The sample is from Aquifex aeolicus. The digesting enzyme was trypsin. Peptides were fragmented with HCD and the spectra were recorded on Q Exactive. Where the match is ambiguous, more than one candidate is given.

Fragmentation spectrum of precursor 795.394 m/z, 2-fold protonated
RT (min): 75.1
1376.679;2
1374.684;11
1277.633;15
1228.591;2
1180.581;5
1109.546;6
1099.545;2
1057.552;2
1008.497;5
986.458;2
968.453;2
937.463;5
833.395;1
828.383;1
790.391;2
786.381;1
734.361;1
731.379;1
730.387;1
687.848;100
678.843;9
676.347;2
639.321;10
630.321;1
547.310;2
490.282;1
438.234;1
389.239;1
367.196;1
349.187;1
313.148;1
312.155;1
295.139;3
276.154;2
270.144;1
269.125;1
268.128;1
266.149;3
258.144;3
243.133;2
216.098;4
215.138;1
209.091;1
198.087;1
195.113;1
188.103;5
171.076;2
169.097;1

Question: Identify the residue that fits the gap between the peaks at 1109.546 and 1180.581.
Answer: gap=71.035; residue=alanine (A); residue mass=71.037

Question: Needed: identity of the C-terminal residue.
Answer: Lysine, symbol K.

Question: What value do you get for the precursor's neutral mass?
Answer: Result 1588.773 Da; calc: (m/z − 1.00728) × 2.

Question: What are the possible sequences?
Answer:
#1 NTPPATAFNEGTLEK	99%

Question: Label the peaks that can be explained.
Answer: 169.097: int(PA), 188.103: a2+, 195.113: int(PP), 198.087: b2-H2O+, 215.138: int(TL), 216.098: b2+, 243.133: int(LE), 258.144: y2-H2O+, 266.149: int(PPA), 270.144: int(PAT), 276.154: y2+, 295.139: b3-H2O+, 313.148: b3+, 367.196: int(TPPA), 389.239: y3+, 438.234: int(PPATA), 490.282: y4+, 547.310: y5+, 630.321: y12-H2O++, 639.321: y12++, 676.347: y6+, 678.843: y13-H2O++, 687.848: y13++, 786.381: precursor-H2O++, 790.391: y7+, 937.463: y8+, 1008.497: y9+, 1109.546: y10+, 1180.581: y11+, 1277.633: y12+, 1374.684: y13+

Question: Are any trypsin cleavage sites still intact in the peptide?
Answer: There are none.